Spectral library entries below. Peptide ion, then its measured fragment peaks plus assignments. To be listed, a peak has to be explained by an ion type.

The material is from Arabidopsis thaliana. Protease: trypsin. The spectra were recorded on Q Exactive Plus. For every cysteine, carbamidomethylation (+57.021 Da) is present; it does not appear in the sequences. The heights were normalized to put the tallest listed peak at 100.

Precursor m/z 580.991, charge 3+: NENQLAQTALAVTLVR
101.071 28 imm. Q
102.055 23 imm. E
143.118 18 AV-CO internal
157.132 15 LA-CO internal
171.110 17 AV internal
173.127 9 VT-CO internal
175.119 48 y1
185.128 13 LA internal
187.142 18 TL-CO internal
197.126 11 TL-H2O internal
200.103 6 AQ internal
201.122 17 VT internal
215.139 23 TL internal
216.097 21 a2
226.082 14 b2-H2O
243.106 14 NQ internal
244.091 28 b2
274.188 13 y2
387.272 20 y3
486.194 16 b4
488.316 68 y4
587.390 68 y5
599.275 20 b5
653.284 12 b6-NH3
658.414 100 y6
670.303 12 b6
771.506 84 y7
798.369 6 b7
842.537 20 y8
881.408 9 b8-H2O
943.602 18 y9
How sure: 99%

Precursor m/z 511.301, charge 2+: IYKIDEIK
102.055 3 imm. E
129.103 100 y1-H2O
130.086 23 y1-NH3
136.076 96 imm. Y
147.112 35 y1
242.186 3 y2-H2O
245.075 3 DE internal
249.158 81 a2
260.196 30 y2
277.154 12 b2
292.164 14 YK internal
357.211 5 KID internal
358.161 15 IDE internal
371.226 7 y3-H2O
373.223 5 y6(2+)
389.238 9 y3
405.245 4 b3
454.759 8 y7(2+)
471.245 4 IDEI internal
486.259 7 y4-H2O
504.266 19 y4
518.336 4 b4
520.278 3 YKID internal
599.334 12 y5-H2O
617.351 44 y5
633.354 3 b5
727.431 4 y6-H2O
745.440 71 y6
762.404 17 b6
908.506 40 y7
How sure: 99%

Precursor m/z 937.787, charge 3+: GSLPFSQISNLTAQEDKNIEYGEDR
120.080 100 imm. F
136.075 25 imm. Y
175.118 64 y1
240.132 79 b3-H2O
290.144 19 y2
332.159 23 PFS internal
460.214 43 PFSQ internal
476.212 28 y4
573.296 29 PFSQI internal
639.271 30 y5
768.305 42 y6
834.377 20 y14(2+)
881.390 18 y7
991.447 78 y17(2+)
995.422 29 y8
1048.009 41 y18(2+)
1112.005 17 y19(2+)
1123.525 15 y9
1155.532 50 y20(2+)
1229.068 26 y21(2+)
1277.623 76 y22(2+)
1495.649 15 y12
How sure: 99%

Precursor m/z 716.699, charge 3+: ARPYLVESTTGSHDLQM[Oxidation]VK
102.055 25 imm. E
110.072 55 imm. H
129.102 100 y1-H2O
130.086 51 y1-NH3
147.112 93 y1
211.120 87 b2-NH3
228.145 59 b2
246.181 36 y2
415.227 27 b7(2+)
443.729 38 y7(2+)
601.341 66 b5
685.388 26 y6-CH4SO
695.365 84 prec-CH4SO(3+)
700.423 80 b6
710.695 22 prec-H2O(3+)
711.016 23 prec-NH3(3+)
749.388 43 y6
757.864 49 b14(2+)
814.417 33 b15(2+)
829.458 63 b7
878.430 38 b16(2+)
886.444 24 y7
916.499 24 b8
951.953 28 b17(2+)
1017.533 26 b9
1030.507 32 y9
1262.625 26 b12
How sure: 99%